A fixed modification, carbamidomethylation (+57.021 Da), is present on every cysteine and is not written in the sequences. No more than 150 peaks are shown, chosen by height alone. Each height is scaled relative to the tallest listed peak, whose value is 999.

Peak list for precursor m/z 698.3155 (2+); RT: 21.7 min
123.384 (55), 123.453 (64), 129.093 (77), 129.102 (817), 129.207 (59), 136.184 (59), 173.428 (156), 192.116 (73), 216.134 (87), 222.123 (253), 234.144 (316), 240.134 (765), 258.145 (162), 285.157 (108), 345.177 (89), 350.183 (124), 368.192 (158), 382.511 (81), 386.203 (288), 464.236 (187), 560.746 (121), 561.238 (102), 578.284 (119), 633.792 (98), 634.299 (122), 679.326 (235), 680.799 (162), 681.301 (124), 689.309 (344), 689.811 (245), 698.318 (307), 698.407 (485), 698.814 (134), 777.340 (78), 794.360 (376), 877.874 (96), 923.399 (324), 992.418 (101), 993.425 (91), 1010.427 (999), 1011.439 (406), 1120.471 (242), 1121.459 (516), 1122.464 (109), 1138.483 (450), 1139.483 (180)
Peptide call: EKQSEDTNTESK, 99%
Modified residues: none
Theoretical neutral mass: 1394.6161 Da
Mass error: +0.2 ppm
Explained intensity: 81%
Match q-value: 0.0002
Source protein: Luc7-like protein 3 (LUC7L3, O95232)
Protein positions: 397-408
Species: Homo sapiens
Precursor neutral mass: 1394.616 Da
Order not fixed by the main ion series: T9-E10, S11-K12
Fragment annotation:
129.102,y1-H2O
216.134,y2-H2O
234.144,y2
240.134,b2-H2O
258.145,b2
345.177,y3-H2O
368.192,b3-H2O
386.203,b3
464.236,y4
560.746,y10-H2O(2+)
561.238,y10-NH3(2+)
578.284,y5
633.792,y11(2+)
634.299,y11(2+)+i
679.326,y6
689.309,parent-H2O(2+)
689.811,parent-H2O(2+)+i
698.318,parent(2+)
698.814,parent(2+)+i
777.340,y7-NH3
794.360,y7
923.399,y8
992.418,y9-H2O
993.425,y9-H2O+i
1010.427,y9
1011.439,y9+i
1120.471,y10-H2O
1121.459,y10-NH3
1122.464,y10-NH3+i
1138.483,y10
1139.483,y10+i

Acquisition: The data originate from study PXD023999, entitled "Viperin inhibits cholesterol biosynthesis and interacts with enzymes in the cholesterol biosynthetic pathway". The sample derives from Homo sapiens. The enzyme used for digestion was trypsin. Note that the data were acquired on Orbitrap Fusion with HCD fragmentation.